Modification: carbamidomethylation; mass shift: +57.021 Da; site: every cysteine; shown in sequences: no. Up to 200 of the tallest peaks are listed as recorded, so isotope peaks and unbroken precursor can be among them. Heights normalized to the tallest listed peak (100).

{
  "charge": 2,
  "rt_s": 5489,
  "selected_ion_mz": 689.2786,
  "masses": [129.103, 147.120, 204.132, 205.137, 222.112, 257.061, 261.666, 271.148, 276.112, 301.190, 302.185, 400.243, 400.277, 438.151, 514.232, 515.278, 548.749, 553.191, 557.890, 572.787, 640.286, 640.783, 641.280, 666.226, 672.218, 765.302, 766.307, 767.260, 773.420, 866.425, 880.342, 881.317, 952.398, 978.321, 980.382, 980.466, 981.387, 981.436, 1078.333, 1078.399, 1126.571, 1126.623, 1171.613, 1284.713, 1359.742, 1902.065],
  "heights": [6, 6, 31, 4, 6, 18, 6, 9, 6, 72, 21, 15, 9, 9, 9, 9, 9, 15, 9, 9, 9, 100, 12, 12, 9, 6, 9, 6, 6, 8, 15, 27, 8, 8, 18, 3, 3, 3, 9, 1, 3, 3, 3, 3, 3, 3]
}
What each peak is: 204.13 y2; 205.14 y2 13C; 301.19 y3; 515.28 y5; 640.29 p-98^2; 666.23 b6-98; 765.30 b7-98; 866.43 y8; 880.34 b8-98; 978.32 b8
Candidate: [Acetyl]-AAS[Phospho]CHDVDVPGK
Assignment confidence: 99%
Formula: C53H85N16O23PS | Precursor mass error: -0.4 ppm | Bonds covered: 5 of 11 | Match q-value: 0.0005 | Order not fixed by the main ion series: A1-C4, H5-V7, G11-K12

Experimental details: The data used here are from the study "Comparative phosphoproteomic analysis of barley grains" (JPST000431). Experimental condition: organism: Hordeum vulgare; material: seed embryo; extract: phosphopeptide enrichment (HAMMOC). Digestion was done with trypsin. The mass spectrometer was TripleTOF 5600.